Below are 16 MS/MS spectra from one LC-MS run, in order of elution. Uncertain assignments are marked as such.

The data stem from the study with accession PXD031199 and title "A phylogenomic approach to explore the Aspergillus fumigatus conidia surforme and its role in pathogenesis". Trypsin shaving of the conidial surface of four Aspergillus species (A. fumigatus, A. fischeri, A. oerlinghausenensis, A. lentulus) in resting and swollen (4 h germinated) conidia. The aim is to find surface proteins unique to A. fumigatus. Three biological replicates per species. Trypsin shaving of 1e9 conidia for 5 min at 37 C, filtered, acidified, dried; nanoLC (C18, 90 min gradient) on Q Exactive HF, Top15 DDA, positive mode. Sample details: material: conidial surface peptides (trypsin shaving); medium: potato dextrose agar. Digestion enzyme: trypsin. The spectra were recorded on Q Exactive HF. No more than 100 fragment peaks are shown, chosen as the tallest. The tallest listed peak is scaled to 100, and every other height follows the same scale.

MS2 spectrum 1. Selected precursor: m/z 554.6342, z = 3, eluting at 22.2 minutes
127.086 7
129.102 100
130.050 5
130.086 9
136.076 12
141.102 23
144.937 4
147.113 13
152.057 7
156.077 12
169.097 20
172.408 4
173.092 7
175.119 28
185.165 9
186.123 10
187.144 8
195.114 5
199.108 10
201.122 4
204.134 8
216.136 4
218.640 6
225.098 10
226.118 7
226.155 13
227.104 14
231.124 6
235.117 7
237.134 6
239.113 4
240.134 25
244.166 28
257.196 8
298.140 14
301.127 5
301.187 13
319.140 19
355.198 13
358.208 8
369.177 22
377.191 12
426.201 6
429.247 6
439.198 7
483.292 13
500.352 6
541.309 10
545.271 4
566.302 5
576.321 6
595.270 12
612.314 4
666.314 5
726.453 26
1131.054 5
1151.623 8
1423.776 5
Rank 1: AAPAAEPEAQPEKKPK (fairly high, 90%)
Error: +1.4 ppm | Intensity explained: 35% | Cleavages seen: 6 of 15 | Measured neutral mass: 1660.881 Da
Peaks accounted for: 147.113 (y_1) | 244.166 (y_2) | 500.352 (y_4) | 726.453 (y_6) | 1151.623 (y_10) | 576.321 (y_10++) | 240.134 (b_3) | 129.102 (y_1-H2O) | 130.086 (y_1-NH3) | 226.155 (y_2-H2O)

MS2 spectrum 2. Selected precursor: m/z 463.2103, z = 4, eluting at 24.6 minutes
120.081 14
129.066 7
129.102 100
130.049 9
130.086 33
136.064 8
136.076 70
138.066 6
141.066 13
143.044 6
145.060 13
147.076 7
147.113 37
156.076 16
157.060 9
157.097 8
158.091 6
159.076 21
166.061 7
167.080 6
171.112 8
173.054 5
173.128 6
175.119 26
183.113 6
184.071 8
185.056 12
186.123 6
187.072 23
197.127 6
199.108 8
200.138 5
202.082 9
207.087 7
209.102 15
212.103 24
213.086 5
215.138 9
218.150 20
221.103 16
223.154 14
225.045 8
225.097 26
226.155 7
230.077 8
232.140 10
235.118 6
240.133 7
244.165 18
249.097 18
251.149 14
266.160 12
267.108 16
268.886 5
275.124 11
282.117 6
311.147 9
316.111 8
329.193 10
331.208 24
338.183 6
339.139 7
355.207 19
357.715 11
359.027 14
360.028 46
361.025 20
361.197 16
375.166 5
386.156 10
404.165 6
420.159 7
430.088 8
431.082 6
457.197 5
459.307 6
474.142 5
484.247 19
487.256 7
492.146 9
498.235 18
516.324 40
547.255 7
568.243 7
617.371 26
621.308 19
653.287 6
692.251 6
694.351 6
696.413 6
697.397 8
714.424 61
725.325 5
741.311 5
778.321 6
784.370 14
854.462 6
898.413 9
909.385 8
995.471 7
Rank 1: NDGGSHISSPNYHEHAK (high, 99%)
Error: -1.0 ppm | Intensity explained: 32% | Cleavages seen: 9 of 16 | Measured neutral mass: 1848.812 Da
Peaks accounted for: 147.113 (y_1) | 218.150 (y_2) | 355.207 (y_3) | 484.247 (y_4) | 621.308 (y_5) | 784.370 (y_6) | 898.413 (y_7) | 995.471 (y_8) | 498.235 (y_8++) | 230.077 (b_2) | 129.102 (y_1-H2O) | 130.086 (y_1-NH3) | 200.138 (y_2-H2O) | 338.183 (y_3-NH3) | 202.082 (a_2) | 282.117 (int GSH) | 339.139 (int GGSH) | 375.166 (int PNY) | 386.156 (int HEH-H2O) | 404.165 (int HEH) | 778.321 (int PNYHEH) | 136.076 (imm(Y))

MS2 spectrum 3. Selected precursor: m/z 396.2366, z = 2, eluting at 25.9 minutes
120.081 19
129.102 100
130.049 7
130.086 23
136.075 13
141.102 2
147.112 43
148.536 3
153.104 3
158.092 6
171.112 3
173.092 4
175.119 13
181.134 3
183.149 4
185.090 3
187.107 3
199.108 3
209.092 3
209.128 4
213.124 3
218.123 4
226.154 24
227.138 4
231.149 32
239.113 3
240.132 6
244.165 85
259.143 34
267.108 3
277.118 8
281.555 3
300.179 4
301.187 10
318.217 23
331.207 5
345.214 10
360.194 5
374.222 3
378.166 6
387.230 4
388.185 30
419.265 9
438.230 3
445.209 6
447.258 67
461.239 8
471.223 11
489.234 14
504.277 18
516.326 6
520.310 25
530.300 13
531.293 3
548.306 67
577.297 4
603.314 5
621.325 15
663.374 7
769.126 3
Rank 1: LGYITPK (medium, 70%)
Measured neutral mass: 790.459 Da
Peaks accounted for: 147.112 (y_1) | 244.165 (y_2) | 345.214 (y_3) | 171.112 (b_2) | 447.258 (b_4) | 548.306 (b_5) | 129.102 (y_1-H2O) | 130.086 (y_1-NH3) | 226.154 (y_2-H2O) | 227.138 (y_2-NH3) | 153.104 (b_2-H2O) | 530.300 (b_5-H2O) | 419.265 (a_4) | 520.310 (a_5) | 387.230 (precursor-H2O++) | 136.075 (imm(Y))

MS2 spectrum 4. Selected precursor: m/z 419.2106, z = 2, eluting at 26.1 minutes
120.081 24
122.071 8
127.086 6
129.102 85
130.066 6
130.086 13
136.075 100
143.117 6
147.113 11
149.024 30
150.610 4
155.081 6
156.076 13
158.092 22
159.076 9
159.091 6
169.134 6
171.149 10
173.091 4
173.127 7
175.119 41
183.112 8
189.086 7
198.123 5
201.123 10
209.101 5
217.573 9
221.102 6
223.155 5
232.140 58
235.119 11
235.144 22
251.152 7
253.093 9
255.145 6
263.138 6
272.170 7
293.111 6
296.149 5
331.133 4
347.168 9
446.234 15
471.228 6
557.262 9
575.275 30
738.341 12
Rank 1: VYEVDGR (high, 99%)
Error: +4.6 ppm | Intensity explained: 47% | Cleavages seen: 6 of 6 | Measured neutral mass: 836.407 Da
Peaks accounted for: 175.119 (y_1) | 232.140 (y_2) | 347.168 (y_3) | 446.234 (y_4) | 575.275 (y_5) | 738.341 (y_6) | 263.138 (b_2) | 158.092 (y_1-NH3) | 557.262 (y_5-H2O) | 235.144 (a_2) | 293.111 (int YE) | 136.075 (imm(Y))

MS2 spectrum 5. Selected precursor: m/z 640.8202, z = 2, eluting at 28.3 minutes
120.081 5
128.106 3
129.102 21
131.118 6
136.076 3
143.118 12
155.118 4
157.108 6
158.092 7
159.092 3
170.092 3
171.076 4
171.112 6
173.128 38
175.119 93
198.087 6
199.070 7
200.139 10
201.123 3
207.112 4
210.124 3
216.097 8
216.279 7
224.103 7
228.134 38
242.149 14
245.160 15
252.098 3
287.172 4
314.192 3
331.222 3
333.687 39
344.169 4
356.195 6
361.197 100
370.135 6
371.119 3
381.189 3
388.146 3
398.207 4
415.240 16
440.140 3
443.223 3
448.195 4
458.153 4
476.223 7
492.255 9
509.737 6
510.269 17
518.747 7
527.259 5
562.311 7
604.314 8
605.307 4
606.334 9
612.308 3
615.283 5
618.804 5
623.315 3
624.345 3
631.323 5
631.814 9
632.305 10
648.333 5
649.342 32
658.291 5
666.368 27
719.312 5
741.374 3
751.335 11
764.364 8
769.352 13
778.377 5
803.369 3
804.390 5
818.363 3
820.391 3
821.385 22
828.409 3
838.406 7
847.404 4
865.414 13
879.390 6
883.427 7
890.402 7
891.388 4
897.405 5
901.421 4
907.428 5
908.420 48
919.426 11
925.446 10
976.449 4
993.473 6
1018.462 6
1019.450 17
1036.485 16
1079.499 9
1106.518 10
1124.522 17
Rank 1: GGIQSGDSFTRR (high, 99%)
Error: -0.8 ppm | Intensity explained: 47% | Cleavages seen: 7 of 11 | Measured neutral mass: 1279.626 Da
Peaks accounted for: 175.119 (y_1) | 331.222 (y_2) | 666.368 (y_5) | 838.406 (y_7) | 925.446 (y_8) | 527.259 (y_9++) | 612.308 (y_11++) | 228.134 (b_3) | 356.195 (b_4) | 443.223 (b_5) | 615.283 (b_7) | 1106.518 (b_11) | 157.108 (y_1-H2O) | 158.092 (y_1-NH3) | 314.192 (y_2-NH3) | 415.240 (y_3-NH3) | 562.311 (y_4-NH3) | 649.342 (y_5-NH3) | 764.364 (y_6-NH3) | 820.391 (y_7-H2O) | 821.385 (y_7-NH3) | 907.428 (y_8-H2O) | 908.420 (y_8-NH3) | 1036.485 (y_9-NH3) | 518.747 (y_9-NH3++) | 210.124 (b_3-H2O) | 200.139 (a_3) | 631.814 (precursor-H2O++) | 632.305 (precursor-NH3++) | 143.118 (int GI-CO) | 171.112 (int GI) | 198.087 (int QS-H2O) | 216.097 (int QS) | 242.149 (int IQ) | 388.146 (int QSGD) | 492.255 (int SFTR) | 120.081 (imm(F))

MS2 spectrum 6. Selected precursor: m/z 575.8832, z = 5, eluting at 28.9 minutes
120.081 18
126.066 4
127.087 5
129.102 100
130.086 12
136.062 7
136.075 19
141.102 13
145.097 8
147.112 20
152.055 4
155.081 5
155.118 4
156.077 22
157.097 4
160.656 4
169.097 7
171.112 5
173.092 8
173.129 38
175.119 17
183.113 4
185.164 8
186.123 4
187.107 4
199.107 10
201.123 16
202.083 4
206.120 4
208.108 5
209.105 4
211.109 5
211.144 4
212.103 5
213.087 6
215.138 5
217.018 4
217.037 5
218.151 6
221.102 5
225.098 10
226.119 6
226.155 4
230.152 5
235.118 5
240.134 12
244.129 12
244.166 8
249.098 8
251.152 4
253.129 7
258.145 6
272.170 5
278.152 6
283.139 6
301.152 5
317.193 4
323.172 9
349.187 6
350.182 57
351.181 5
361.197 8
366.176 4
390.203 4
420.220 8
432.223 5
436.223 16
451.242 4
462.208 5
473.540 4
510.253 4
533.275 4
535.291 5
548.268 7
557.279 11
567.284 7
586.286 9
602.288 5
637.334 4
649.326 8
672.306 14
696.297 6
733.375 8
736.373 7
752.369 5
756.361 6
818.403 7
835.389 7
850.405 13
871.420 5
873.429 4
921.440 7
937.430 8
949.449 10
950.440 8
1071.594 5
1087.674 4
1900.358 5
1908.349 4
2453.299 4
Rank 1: QDLRKPESHASHAAGGNTPANSNVSAMK (fairly high, 90%)
Error: +0.2 ppm | Intensity explained: 26% | Cleavages seen: 12 of 27 | Measured neutral mass: 2874.380 Da
Peaks accounted for: 147.112 (y_1) | 278.152 (y_2) | 349.187 (y_3) | 436.223 (y_4) | 535.291 (y_5) | 649.326 (y_6) | 736.373 (y_7) | 850.405 (y_8) | 921.440 (y_9) | 510.253 (b_14+++) | 548.268 (b_16+++) | 586.286 (b_17+++) | 129.102 (y_1-H2O) | 130.086 (y_1-NH3) | 361.197 (b_6-NH3++) | 756.361 (b_14-NH3++)

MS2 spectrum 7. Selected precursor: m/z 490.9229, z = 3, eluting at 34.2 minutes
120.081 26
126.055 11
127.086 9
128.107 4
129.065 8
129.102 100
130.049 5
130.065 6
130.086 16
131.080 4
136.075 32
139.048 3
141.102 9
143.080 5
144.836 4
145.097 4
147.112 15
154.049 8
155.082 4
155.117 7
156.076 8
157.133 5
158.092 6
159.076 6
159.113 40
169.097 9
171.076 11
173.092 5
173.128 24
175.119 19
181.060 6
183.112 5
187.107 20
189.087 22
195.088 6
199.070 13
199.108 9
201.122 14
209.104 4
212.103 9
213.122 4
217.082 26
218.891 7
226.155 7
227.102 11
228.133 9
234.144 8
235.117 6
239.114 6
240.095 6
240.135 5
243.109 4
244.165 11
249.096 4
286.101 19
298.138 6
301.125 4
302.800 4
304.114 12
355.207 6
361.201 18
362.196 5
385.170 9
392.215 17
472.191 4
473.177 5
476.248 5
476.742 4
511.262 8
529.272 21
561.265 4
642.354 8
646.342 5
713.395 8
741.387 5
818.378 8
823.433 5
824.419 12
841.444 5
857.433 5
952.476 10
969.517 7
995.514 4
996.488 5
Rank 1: VSESVQQALHGTSK (high, 99%)
Error: -0.4 ppm | Intensity explained: 42% | Cleavages seen: 9 of 13 | Measured neutral mass: 1469.747 Da
Peaks accounted for: 147.112 (y_1) | 234.144 (y_2) | 392.215 (y_4) | 529.272 (y_5) | 642.354 (y_6) | 713.395 (y_7) | 841.444 (y_8) | 969.517 (y_9) | 187.107 (b_2) | 129.102 (y_1-H2O) | 130.086 (y_1-NH3) | 511.262 (y_5-H2O) | 823.433 (y_8-H2O) | 824.419 (y_8-NH3) | 952.476 (y_9-NH3) | 476.248 (y_9-H2O++) | 476.742 (y_9-NH3++) | 169.097 (b_2-H2O) | 298.138 (b_3-H2O) | 385.170 (b_4-H2O) | 159.113 (a_2) | 286.101 (int SES-H2O) | 304.114 (int SES)

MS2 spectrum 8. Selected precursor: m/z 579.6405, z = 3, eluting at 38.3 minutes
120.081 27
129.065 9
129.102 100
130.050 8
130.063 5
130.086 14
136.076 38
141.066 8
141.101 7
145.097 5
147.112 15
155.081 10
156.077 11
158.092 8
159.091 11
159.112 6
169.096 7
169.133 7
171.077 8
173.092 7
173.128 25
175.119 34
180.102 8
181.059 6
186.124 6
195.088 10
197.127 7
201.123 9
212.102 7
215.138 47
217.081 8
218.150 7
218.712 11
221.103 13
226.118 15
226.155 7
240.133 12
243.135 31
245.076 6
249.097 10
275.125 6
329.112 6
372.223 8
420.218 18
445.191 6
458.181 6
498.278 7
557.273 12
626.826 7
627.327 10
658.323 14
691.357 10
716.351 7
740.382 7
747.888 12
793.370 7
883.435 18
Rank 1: LEIEVRNPQTHGTSR (high, 99%)
Error: +1.8 ppm | Intensity explained: 29% | Cleavages seen: 8 of 14 | Measured neutral mass: 1735.900 Da
Peaks accounted for: 175.119 (y_1) | 420.218 (y_4) | 557.273 (y_5) | 658.323 (y_6) | 883.435 (y_8) | 626.826 (y_11++) | 691.357 (y_12++) | 747.888 (y_13++) | 243.135 (b_2) | 158.092 (y_1-NH3) | 215.138 (a_2) | 627.327 (y_11++ 13C)

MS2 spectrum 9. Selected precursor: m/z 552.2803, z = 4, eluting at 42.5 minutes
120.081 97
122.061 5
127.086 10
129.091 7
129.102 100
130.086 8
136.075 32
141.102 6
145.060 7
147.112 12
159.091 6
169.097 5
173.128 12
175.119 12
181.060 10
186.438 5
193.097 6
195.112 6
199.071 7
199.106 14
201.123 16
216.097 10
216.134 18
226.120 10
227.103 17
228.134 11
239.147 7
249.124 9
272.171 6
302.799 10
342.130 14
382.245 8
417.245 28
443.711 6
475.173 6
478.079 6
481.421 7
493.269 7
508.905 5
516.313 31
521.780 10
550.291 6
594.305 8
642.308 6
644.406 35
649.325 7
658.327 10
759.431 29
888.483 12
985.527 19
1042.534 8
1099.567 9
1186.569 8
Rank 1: VTVVDGIGETAGDTTTLSQWR (low, 55%)
Measured neutral mass: 2205.092 Da
Peaks accounted for: 175.119 (y_1) | 201.123 (b_2) | 1042.534 (b_11) | 1099.567 (b_12) | 173.128 (a_2) | 159.091 (imm(W))

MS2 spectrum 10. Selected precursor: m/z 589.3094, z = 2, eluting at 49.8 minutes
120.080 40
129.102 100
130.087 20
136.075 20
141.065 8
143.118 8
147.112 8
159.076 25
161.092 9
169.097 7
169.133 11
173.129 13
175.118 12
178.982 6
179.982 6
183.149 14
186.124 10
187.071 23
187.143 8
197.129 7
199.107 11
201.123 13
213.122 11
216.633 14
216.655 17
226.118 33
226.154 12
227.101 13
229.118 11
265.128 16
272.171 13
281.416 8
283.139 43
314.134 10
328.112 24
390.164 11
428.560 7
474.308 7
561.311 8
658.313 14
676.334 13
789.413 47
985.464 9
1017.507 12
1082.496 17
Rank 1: KPEYASLIDAA (medium, 80%)
Measured neutral mass: 1176.604 Da
Peaks accounted for: 161.092 (y_2) | 226.154 (b_2) | 676.334 (b_6) | 789.413 (b_7) | 658.313 (b_6-H2O) | 136.075 (imm(Y))

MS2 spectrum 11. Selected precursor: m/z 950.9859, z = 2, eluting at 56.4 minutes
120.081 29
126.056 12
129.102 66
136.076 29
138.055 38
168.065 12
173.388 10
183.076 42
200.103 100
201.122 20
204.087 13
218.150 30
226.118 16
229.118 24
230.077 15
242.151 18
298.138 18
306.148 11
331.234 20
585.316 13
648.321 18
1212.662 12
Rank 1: AQIDNFDGPQLEEIIAK (fairly high, 90%)
Error: -0.3 ppm | Intensity explained: 69% | Cleavages seen: 4 of 16 | Measured neutral mass: 1899.957 Da
Peaks accounted for: 218.150 (y_2) | 331.234 (y_3) | 1212.662 (y_11) | 200.103 (b_2) | 129.102 (y_1-H2O) | 201.122 (y_2-NH3) | 183.076 (b_2-NH3) | 226.118 (int PQ) | 229.118 (int ID) | 230.077 (int DN) | 242.151 (int QI) | 120.081 (imm(F))

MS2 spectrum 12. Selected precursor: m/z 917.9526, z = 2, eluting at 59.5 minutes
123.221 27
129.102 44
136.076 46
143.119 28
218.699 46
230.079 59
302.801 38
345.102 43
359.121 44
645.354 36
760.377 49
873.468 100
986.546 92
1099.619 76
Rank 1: VDNDEYLLLDRDEIL (fairly high, 90%)
Error: -4.9 ppm | Intensity explained: 67% | Cleavages seen: 5 of 14 | Measured neutral mass: 1833.891 Da
Peaks accounted for: 645.354 (y_5) | 760.377 (y_6) | 873.468 (y_7) | 986.546 (y_8) | 1099.619 (y_9) | 345.102 (int DND) | 359.121 (int NDE) | 136.076 (imm(Y))

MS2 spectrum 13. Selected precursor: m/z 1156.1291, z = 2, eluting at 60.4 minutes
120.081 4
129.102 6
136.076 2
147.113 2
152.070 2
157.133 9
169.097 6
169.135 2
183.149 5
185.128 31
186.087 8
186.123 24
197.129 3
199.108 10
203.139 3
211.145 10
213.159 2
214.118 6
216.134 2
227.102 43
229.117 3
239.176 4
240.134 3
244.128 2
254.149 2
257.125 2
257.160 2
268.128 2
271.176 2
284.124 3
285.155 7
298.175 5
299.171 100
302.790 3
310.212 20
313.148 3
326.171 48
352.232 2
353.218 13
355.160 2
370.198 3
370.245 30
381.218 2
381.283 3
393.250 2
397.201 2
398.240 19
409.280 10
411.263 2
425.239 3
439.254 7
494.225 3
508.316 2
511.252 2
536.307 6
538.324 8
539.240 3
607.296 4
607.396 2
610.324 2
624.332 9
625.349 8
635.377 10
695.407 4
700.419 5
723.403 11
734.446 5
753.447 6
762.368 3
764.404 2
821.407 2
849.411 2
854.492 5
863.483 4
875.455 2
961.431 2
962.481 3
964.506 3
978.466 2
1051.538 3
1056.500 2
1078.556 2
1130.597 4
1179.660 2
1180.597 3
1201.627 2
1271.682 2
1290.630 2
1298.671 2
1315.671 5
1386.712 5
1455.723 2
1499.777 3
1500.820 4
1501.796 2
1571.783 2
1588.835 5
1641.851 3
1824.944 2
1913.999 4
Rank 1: IANVPEVPLVVESKTFENAAIA (medium, 75%)
Measured neutral mass: 2310.244 Da
Peaks accounted for: 203.139 (y_2) | 964.506 (y_9) | 1051.538 (y_10) | 1180.597 (y_11) | 1588.835 (y_15) | 1913.999 (y_18) | 185.128 (b_2) | 299.171 (b_3) | 398.240 (b_4) | 624.332 (b_6) | 723.403 (b_7) | 381.218 (b_4-NH3) | 157.133 (a_2) | 271.176 (a_3) | 370.245 (a_4) | 695.407 (a_7) | 257.125 (int NAA) | 285.155 (int ANV) | 310.212 (int VPL) | 326.171 (int VPE) | 409.280 (int VPLV) | 425.239 (int VPEV) | 439.254 (int EVPL) | 536.307 (int PEVPL) | 538.324 (int PLVVE) | 635.377 (int PEVPLV) | 120.081 (imm(F))

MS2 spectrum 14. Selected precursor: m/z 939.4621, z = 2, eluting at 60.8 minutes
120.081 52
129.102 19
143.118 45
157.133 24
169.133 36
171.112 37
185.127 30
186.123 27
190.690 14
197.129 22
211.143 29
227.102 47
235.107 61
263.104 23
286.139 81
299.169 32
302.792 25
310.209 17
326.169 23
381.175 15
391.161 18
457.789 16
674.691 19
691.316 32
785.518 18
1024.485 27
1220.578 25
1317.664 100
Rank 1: AVDFQPPVYGIGEWSGR (fairly high, 85%)
Error: -0.6 ppm | Intensity explained: 58% | Cleavages seen: 5 of 16 | Measured neutral mass: 1876.910 Da
Peaks accounted for: 691.316 (y_6) | 1024.485 (y_9) | 1317.664 (y_12) | 171.112 (b_2) | 286.139 (b_3) | 143.118 (a_2) | 169.133 (int PV-CO) | 197.129 (int PV) | 235.107 (int DF-CO) | 263.104 (int DF) | 391.161 (int DFQ) | 120.081 (imm(F))

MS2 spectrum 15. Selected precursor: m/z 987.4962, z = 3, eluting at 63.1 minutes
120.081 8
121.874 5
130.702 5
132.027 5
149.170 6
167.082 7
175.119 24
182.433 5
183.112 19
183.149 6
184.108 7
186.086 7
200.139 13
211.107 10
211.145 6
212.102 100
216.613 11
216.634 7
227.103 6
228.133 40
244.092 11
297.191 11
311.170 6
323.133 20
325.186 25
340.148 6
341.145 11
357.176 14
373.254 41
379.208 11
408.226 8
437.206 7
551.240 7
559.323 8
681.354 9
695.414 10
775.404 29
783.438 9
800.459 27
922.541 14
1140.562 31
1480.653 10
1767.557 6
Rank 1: LNEPNIPGGVSEAGLRDYYDQIADVVR (fairly high, 90%)
Error: -0.3 ppm | Intensity explained: 65% | Cleavages seen: 7 of 26 | Measured neutral mass: 2959.467 Da
Peaks accounted for: 175.119 (y_1) | 373.254 (y_3) | 559.323 (y_5) | 800.459 (y_7) | 1140.562 (y_21++) | 228.133 (b_2) | 357.176 (b_3) | 681.354 (b_6) | 783.438 (y_7-NH3) | 211.107 (b_2-NH3) | 340.148 (b_3-NH3) | 437.206 (b_4-NH3) | 551.240 (b_5-NH3) | 200.139 (a_2) | 212.102 (int PGG) | 311.170 (int PGGV) | 323.133 (int NEP-H2O) | 325.186 (int PNI) | 341.145 (int NEP)

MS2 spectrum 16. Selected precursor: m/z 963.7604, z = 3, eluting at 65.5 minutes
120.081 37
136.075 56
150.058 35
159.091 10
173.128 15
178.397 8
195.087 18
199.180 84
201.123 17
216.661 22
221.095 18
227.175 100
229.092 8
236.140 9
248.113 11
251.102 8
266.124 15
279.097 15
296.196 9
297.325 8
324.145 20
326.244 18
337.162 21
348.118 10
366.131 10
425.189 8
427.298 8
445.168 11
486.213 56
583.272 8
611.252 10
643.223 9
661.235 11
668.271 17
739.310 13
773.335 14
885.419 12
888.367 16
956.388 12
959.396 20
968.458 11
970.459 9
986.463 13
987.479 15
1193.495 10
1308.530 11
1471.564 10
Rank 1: IIVTGGNDDTMTSIYDSFADTWHGAAM (high, 99%)
Error: -1.4 ppm | Intensity explained: 78% | Cleavages seen: 13 of 26 | Measured neutral mass: 2888.259 Da
Peaks accounted for: 150.058 (y_1) | 221.095 (y_2) | 486.213 (y_5) | 773.335 (y_7) | 888.367 (y_8) | 959.396 (y_9) | 1193.495 (y_11) | 1308.530 (y_12) | 227.175 (b_2) | 326.244 (b_3) | 427.298 (b_4) | 885.419 (b_9) | 986.463 (b_10) | 968.458 (b_10-H2O) | 199.180 (a_2) | 173.128 (int VT-CO) | 195.087 (int HG) | 201.123 (int VT) | 229.092 (int GGN) | 251.102 (int YD-CO) | 266.124 (int HGA) | 279.097 (int YD) | 324.145 (int WH) | 337.162 (int HGAA) | 348.118 (int YDS-H2O) | 366.131 (int YDS) | 425.189 (int TWH) | 120.081 (imm(F)) | 136.075 (imm(Y)) | 159.091 (imm(W))